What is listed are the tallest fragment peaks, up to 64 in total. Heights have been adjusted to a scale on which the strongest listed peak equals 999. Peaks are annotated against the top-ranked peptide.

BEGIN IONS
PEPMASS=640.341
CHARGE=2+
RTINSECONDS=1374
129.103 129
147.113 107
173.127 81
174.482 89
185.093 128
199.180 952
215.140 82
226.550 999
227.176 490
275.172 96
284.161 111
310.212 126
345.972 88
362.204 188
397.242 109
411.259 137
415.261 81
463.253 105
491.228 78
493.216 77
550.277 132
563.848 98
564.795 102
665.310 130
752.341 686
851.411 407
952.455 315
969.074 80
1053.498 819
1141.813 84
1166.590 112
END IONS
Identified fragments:
y1	147.113
y2	275.172
y3	362.204
y4	463.253
y5	550.277
y6	665.310
y7	752.341
y8	851.411
y9	952.455
y10	1053.498
y11	1166.590
b2	227.176
y1-H2O	129.103
b3-H2O	310.212
b4-H2O	411.259
a2	199.180
int. LT	215.140
Best candidate: ILTTVSDSTSQK
Confidence in the match: almost certain
Mods: none | Calculated mass: 1278.6667 Da | Matched intensity: 69% | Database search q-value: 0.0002 | Precursor neutral mass: 1278.667 Da

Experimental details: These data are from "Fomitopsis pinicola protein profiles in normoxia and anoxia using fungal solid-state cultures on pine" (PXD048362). Biological source: Fomitopsis pinicola. The proteins had been digested by trypsin. Acquisition was done on Orbitrap Exploris 480.